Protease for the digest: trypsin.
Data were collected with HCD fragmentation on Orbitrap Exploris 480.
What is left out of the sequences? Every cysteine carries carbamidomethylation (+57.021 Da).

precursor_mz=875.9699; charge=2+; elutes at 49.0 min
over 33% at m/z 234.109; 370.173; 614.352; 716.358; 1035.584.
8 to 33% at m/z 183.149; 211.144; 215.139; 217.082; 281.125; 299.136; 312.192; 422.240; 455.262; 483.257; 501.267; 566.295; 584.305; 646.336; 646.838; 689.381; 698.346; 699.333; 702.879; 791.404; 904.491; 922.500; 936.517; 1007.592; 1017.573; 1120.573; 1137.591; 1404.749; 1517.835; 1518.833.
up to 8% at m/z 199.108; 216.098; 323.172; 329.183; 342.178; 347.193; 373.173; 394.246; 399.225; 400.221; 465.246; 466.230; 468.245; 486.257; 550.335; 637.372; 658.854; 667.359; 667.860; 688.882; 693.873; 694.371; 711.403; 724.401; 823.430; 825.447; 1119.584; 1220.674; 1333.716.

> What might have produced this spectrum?
LPTSSKPPGAVPSNALTN 0.99

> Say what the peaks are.
a2+ 183.149, internal PT 199.108, b2+ 211.144, internal LT 215.139, y2-H2O+ 216.098, y2-NH3+ 217.082, y2+ 234.109, internal PSN-H2O 281.125, internal PSN 299.136, b3+ 312.192, internal PPGA 323.172, y3-H2O+ 329.183, y3+ 347.193, internal PSNA 370.173, internal PTSS 373.173, b4+ 399.225, y4-H2O+ 400.221, internal PPGAV 422.240, b5-H2O+ 468.245, internal PSNAL 483.257, b5+ 486.257, internal PTSSK 501.267, internal PSNALT 584.305, b6+ 614.352, b14++ 667.359, y14-H2O++ 667.860, b15-H2O++ 693.873, b15-H2O++ isotope 694.371, y7-H2O+ 698.346, y7-NH3+ 699.333, b15++ 702.879, b7+ 711.403, y7+ 716.358, b10+ 936.517, a11+ 1007.592, b11-H2O+ 1017.573, b11+ 1035.584, y12-H2O+ 1119.584, y12-NH3+ 1120.573, y12+ 1137.591, b14+ 1333.716, b15+ 1404.749, b16+ 1517.835, b16+ isotope 1518.833

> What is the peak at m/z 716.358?
m/z 716.358 corresponds to y7+, i.e. the last 7 residues (PSNALTN), charge 1+.